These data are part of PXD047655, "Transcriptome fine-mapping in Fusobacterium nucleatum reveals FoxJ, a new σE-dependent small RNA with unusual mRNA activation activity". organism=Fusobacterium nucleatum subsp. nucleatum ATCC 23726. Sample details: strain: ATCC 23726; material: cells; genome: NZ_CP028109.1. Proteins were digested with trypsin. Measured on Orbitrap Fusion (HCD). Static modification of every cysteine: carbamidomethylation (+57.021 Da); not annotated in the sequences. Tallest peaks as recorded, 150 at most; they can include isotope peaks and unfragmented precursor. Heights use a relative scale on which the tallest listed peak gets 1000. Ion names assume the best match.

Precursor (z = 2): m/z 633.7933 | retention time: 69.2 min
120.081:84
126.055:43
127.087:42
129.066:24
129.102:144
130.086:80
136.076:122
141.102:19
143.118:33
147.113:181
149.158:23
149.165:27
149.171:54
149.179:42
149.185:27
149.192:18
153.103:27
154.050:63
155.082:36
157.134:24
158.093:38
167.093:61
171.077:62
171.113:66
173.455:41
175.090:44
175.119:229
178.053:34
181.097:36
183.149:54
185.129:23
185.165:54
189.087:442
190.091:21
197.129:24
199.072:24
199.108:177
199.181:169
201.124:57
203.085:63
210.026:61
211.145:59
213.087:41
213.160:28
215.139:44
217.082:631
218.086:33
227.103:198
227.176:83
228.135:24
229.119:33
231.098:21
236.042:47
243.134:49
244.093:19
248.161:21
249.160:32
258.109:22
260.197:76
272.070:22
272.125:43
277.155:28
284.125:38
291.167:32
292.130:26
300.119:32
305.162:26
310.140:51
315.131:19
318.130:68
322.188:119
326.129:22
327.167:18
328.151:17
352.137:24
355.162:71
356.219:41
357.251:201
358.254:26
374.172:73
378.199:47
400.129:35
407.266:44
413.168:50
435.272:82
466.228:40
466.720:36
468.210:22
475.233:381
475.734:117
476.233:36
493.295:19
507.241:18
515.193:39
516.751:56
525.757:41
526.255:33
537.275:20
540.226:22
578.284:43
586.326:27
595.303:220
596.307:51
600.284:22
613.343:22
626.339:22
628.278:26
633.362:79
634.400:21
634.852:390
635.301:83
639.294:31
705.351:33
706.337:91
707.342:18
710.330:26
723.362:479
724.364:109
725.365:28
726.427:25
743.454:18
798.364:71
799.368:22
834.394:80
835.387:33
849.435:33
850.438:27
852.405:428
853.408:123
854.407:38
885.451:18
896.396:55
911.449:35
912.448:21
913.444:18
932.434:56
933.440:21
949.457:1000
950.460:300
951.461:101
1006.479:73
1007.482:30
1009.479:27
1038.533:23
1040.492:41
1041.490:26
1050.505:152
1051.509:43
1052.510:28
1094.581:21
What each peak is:
mz,ion
175.119,y1
322.188,y2
435.272,y3
595.303,y4
723.362,y5
852.405,y6
949.457,y7
475.233,y7²⁺
1050.505,y8
525.757,y8²⁺
217.082,b2
318.130,b3
158.093,y1-NH3
305.162,y2-NH3
706.337,y5-NH3
834.394,y6-H2O
932.434,y7-NH3
466.228,y7-H2O²⁺
466.720,y7-NH3²⁺
516.751,y8-H2O²⁺
199.072,b2-H2O
300.119,b3-H2O
189.087,a2
171.113,int TP-CO
181.097,int TP-H2O
199.108,int TP
213.087,int ET-H2O
227.103,int PE
231.098,int ET
258.109,int EQ
310.140,int ETP-H2O
328.151,int ETP
355.162,int PEQ
515.193,int PEQC
628.278,int PEQCL
120.081,immonium F
190.091,a2 M+1
218.086,b2 M+1
475.734,y7²⁺ M+1
476.233,y7²⁺ M+2
526.255,y8²⁺ M+1
596.307,y4 M+1
707.342,y5-NH3 M+1
724.364,y5 M+1
725.365,y5 M+2
853.408,y6 M+1
854.407,y6 M+2
933.440,y7-NH3 M+1
950.460,y7 M+1
951.461,y7 M+2
1051.509,y8 M+1
1052.510,y8 M+2
Suggested sequence: SETPEQCLFR
Probability correct: 99%
Elemental formula: C53H83N15O19S; Monoisotopic mass: 1265.5710 Da; Share of listed intensity explained: 59%; Cleavages seen: 8 of 9; Observed mass: 1265.572 Da